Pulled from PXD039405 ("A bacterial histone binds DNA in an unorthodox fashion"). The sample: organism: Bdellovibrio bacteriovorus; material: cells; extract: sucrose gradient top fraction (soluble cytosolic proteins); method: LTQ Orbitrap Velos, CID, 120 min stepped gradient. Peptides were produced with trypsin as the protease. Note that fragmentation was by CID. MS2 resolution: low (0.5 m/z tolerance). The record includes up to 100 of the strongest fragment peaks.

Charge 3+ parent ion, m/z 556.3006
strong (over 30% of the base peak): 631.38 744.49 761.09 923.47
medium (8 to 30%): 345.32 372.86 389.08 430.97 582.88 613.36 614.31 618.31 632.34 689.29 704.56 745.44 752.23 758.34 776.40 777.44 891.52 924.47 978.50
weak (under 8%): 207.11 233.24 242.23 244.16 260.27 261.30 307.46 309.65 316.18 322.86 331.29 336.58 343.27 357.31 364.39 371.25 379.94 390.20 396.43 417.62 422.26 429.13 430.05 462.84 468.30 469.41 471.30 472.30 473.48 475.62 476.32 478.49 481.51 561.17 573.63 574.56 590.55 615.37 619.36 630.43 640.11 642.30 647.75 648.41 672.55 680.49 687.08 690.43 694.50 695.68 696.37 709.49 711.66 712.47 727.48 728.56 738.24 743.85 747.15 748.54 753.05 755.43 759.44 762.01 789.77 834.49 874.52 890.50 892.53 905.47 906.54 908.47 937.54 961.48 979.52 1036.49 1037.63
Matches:
1) KVDQFASFLQNELK, 0.99
PTMs: none
Formula: C76H119N19O23
Theoretical neutral mass: 1665.8726 Da
Bonds covered: 10 of 13
Organism: Bdellovibrio bacteriovorus
Observed mass: 1665.880 Da
Order not shown by the fragments: K1-D3, N11-E12
Fragment matches:
  242.23 y2-H2O
  260.27 y2
  343.27 b3
  345.32 b6++
  371.25 y3-H2O
  372.86 y6++
  389.08 b7++ or y3
  471.30 b4
  472.30 b4 isotope
  582.88 b10++
  613.36 y5-H2O
  614.31 y5-NH3
  615.37 y5-NH3 isotope
  618.31 b5
  619.36 b5 isotope
  631.38 y5
  632.34 y5 isotope
  689.29 b6
  690.43 b6 isotope
  704.56 b12++
  744.49 y6
  745.44 y6 isotope
  758.34 b7-H2O
  759.44 b7-H2O isotope
  761.09 b13++
  776.40 b7
  777.44 b7 isotope
  891.52 y7
  892.53 y7 isotope
  905.47 b8-H2O
  923.47 b8
  924.47 b8 isotope
  978.50 y8
  979.52 y8 isotope
  1036.49 b9
  1037.63 b9 isotope